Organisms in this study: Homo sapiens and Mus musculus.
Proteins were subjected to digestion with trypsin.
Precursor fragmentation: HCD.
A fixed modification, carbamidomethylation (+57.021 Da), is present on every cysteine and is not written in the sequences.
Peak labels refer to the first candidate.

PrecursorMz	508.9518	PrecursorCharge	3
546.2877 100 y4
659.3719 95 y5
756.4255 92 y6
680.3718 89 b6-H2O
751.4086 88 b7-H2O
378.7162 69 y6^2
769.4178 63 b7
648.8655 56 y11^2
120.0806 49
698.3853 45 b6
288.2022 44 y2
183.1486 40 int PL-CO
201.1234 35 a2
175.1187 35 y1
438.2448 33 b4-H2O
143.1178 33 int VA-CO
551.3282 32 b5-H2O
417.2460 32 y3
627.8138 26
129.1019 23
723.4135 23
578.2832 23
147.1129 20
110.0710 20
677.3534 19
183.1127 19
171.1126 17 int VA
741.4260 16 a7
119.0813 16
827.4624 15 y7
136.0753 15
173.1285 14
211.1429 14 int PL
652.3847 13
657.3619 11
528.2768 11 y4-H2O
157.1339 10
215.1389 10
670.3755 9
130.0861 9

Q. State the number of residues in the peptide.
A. It has 13 residues.

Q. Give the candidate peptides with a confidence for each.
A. EVARLEAPLEELR (prob. 99%)

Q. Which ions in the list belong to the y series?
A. y1, y2, y3, y4, y5, y6, y7 and y11.

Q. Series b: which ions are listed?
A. b6 and b7.